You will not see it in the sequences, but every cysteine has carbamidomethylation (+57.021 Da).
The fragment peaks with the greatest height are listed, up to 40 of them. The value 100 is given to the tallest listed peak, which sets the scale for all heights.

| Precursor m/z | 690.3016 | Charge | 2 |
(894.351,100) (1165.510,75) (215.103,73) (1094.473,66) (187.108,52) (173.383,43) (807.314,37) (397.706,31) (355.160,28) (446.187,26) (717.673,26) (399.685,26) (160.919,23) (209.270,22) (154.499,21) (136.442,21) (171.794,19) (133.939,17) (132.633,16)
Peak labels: [(807.314, "y6"), (894.351, "y7"), (1094.473, "y9"), (1165.510, "y10"), (215.103, "b2"), (355.160, "b4-H2O"), (187.108, "a2")]
Candidates: {"DVASISDDDQ[+0.9840]WK": "80%"}
Neutral mass: 1378.589 Da

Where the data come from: The sample was prepared from Ferrimicrobium acidiphilum DSM 19497. Sample details: strain: DSM 19497; material: cells. Proteolytic enzyme: trypsin. These are HCD spectra acquired on Orbitrap Fusion.